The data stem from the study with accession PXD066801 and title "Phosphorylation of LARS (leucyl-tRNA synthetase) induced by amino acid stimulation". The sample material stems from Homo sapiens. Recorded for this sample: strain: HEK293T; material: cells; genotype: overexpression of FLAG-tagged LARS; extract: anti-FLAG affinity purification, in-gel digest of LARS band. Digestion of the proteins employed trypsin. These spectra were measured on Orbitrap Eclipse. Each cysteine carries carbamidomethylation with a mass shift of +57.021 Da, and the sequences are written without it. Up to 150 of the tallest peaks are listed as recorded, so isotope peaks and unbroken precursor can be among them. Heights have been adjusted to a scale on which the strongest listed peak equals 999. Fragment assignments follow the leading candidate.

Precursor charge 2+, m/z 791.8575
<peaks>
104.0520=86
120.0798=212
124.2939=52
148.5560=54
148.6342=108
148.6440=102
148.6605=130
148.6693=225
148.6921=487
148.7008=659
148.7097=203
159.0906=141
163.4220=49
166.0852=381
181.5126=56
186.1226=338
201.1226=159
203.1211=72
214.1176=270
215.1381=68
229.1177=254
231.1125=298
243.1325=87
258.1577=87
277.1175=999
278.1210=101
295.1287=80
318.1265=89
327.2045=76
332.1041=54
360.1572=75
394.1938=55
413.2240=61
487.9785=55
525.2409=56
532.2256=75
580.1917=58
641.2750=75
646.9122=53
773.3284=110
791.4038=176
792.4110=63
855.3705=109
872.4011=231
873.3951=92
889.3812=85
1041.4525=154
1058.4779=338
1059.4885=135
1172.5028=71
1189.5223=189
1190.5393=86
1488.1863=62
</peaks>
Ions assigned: 277.1175 -> y2-H2O; 166.0852 -> y1; 186.1226 -> a2; 1058.4779 -> b9; 214.1176 -> b2; 229.1177 -> int LD; 872.4011 -> b8; 120.0798 -> imm. F; 1189.5223 -> b10; 201.1226 -> int LD-CO; 1041.4525 -> b9-NH3; 159.0906 -> imm. W; 1059.4885 -> b9+i; 773.3284 -> b7; 855.3705 -> b8-NH3; 278.1210 -> y2-H2O+i; 318.1265 -> int WM; 104.0520 -> imm. M; 295.1287 -> y2; 327.2045 -> b3; 360.1572 -> int MVE; 641.2750 -> b6-NH3; 532.2256 -> int DVWM; 1172.5028 -> b10-NH3; 525.2409 -> y4; 394.1938 -> y3
Potential peptides:
  NVLDSEDVWMVEF (almost certain, 99%)
Theoretical neutral mass: 1581.7021 Da
Precursor mass error: -1.1 ppm
Explained intensity: 58%
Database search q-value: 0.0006
From protein: Protein disulfide-isomerase A6 (PDIA6, Q15084)
Organism: Homo sapiens
Observed mass: 1581.700 Da
Peptide ends: one end was not made by the enzyme